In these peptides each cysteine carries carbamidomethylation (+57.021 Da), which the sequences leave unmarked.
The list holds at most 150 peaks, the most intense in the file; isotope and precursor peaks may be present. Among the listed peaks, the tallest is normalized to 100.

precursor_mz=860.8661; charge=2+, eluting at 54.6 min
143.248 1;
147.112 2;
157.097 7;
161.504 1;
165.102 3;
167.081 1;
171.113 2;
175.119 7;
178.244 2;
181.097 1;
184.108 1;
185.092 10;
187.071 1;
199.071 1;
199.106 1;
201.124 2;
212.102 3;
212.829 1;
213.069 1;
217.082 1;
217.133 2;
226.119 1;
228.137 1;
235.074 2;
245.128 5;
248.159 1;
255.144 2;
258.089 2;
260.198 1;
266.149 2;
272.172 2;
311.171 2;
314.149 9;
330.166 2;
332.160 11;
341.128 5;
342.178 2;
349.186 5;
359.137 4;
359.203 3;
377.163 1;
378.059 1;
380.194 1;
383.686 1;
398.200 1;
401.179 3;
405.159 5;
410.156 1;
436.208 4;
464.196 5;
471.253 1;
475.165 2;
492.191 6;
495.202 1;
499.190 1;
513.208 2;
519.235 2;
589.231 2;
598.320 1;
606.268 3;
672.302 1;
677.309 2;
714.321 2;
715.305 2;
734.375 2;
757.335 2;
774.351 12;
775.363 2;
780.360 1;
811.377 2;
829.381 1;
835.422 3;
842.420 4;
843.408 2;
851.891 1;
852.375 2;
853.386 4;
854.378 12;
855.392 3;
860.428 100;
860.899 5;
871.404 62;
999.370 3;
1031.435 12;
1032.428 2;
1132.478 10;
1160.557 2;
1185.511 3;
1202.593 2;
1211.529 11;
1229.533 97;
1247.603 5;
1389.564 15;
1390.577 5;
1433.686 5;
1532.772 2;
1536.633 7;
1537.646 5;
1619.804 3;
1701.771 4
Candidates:
1) SPFCPTCPPASCPSR: secure
Elemental formula: C71H109N21O23S3 | Calculated mass: 1719.7167 Da | Mass error: +0.5 ppm | Explained intensity: 61% | Backbone bonds with an ion: 12 of 14 | Measured neutral mass: 1719.718 Da | Stretches of unproven order: S1-P2, P13-S14
Peaks accounted for:
175.12 → y1
359.20 → y3
519.24 → y4
606.27 → y5
677.31 → y6
774.35 → y7
871.40 → y8
436.21 → y8++
1031.44 → y9
1132.48 → y10
1229.53 → y11
1389.56 → y12
1536.63 → y13
185.09 → b2
332.16 → b3
492.19 → b4
245.13 → y2-NH3
342.18 → y3-NH3
589.23 → y5-NH3
757.34 → y7-NH3
853.39 → y8-H2O
854.38 → y8-NH3
1211.53 → y11-H2O
167.08 → b2-H2O
314.15 → b3-H2O
157.10 → a2
464.20 → a4
171.11 → internal-PT-CO
181.10 → internal-PT-H2O
199.11 → internal-PT
258.09 → internal-CP
266.15 → internal-PPA
341.13 → internal-CPT-H2O
359.14 → internal-CPT
405.16 → internal-PFC
513.21 → internal-PPASC
1390.58 → y12 isotope
1537.65 → y13 isotope

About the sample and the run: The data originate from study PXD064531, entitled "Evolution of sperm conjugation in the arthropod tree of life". The protein sample was treated with trypsin for digestion. Measured on Orbitrap Fusion Lumos.